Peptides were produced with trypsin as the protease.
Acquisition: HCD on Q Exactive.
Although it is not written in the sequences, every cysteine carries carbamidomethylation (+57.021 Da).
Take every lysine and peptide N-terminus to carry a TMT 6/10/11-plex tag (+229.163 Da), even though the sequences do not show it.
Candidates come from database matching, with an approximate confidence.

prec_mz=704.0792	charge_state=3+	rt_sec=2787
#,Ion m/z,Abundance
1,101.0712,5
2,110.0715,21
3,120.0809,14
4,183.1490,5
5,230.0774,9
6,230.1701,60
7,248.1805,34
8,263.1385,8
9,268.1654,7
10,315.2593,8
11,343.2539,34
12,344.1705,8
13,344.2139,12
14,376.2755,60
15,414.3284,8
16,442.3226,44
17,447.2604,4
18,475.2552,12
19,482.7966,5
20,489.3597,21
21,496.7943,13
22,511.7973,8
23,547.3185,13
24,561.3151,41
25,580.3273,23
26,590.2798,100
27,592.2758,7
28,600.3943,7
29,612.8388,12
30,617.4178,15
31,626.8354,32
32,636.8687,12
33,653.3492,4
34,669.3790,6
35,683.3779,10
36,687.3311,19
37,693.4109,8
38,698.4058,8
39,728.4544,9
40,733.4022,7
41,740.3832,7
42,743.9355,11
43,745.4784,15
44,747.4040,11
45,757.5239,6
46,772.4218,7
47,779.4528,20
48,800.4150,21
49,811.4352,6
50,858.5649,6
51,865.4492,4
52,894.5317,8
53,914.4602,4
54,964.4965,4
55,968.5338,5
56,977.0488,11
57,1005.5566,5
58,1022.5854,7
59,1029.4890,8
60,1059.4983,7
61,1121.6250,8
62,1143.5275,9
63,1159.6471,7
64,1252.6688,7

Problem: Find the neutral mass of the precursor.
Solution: The neutral mass is 2109.216 Da, from (m/z − 1.00728) × 3.

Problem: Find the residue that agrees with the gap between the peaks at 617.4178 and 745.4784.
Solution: A gap of 128.0606 fits glutamine (Q), residue mass 128.0586.

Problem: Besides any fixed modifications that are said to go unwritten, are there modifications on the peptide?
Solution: No, there is none to report.

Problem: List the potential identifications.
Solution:
1. EKFEEMIQQIK | 0.99

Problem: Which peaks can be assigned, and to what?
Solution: 101.0712 is Q immonium; 120.0809 is F immonium; 230.1701 is cleaved tag; 376.2755 is y1; 489.3597 is y2; 496.7943 is b4++; 561.3151 is b5++; 600.3943 is y3-NH3; 617.4178 is y3; 626.8354 is b6++; 683.3779 is b7++; 698.4058 is precursor-NH3+++; 728.4544 is y4-NH3; 745.4784 is y4; 747.4040 is b8++; 811.4352 is b9++; 858.5649 is y5; 1121.6250 is b5; 1252.6688 is b6

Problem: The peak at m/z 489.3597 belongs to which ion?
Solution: m/z 489.3597: y2, the last 2 residues (IK), charge 1+.

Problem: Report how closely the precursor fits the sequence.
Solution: Theoretical m/z = 704.0777, thus error = +2.1 ppm.